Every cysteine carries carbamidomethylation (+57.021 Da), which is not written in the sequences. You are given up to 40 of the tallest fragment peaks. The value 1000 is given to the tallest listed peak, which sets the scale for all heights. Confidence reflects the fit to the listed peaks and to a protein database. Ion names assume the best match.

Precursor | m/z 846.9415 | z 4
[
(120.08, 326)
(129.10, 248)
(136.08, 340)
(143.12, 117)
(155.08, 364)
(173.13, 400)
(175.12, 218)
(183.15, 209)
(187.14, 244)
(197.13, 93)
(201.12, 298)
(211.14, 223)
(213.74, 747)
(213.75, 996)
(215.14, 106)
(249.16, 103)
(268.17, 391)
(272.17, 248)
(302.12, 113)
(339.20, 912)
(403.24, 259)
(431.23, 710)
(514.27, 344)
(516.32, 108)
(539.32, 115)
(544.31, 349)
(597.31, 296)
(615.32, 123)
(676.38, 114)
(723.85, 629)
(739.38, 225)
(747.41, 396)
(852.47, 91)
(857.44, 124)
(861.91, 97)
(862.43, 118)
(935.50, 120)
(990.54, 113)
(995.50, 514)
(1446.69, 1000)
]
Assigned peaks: 175.12 y1 +R, 676.38 y5, 747.41 y6 +A, 862.43 y7 +D, 990.54 y8 +K, 1446.69 y12, 723.85 y12(2+), 861.91 y14(2+) +YI, 995.50 y17(2+) +PGI, 201.12 b2 +SL, 539.32 b5 +PLQ, 173.13 a2, 268.17 internal-PGI, 302.12 internal-PGM[Oxidation], 339.20 internal-PLQ, 431.23 internal-PGIY, 514.27 internal-PGM[Oxidation]VI, 544.31 internal-PGIYI, 615.32 internal-PGM[Oxidation]VIT, 120.08 immonium F, 136.08 immonium Y
Best candidate: SLPLQPGM[Oxidation]VITIEPGIYIPEDDKDAPEKFR
Confidence: 0.90
PTMs: oxidation on M8
Formula: C153H242N36O48S
Precursor error: +1.4 ppm
Share of listed intensity explained: 61%
Backbone bonds with an ion: 10 of 29
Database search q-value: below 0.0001
Source protein: Xaa-Pro aminopeptidase 3 (XPNPEP3, Q9NQH7)
Taxon: Homo sapiens
Neutral mass: 3383.737 Da
Residues whose order the peaks leave open: S1-L2, P3-Q5, P6-E13, P14-I16, Y17-I18, P19-D22, P26-F29

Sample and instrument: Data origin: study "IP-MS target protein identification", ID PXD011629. Experimental condition: material: SDS-PAGE gel band of immunoprecipitate; treatment: immunoprecipitation with monoclonal antibody; extract: antibody pull-down, in-gel digest. Enzyme used for proteolysis: trypsin. The fragmentation method was HCD.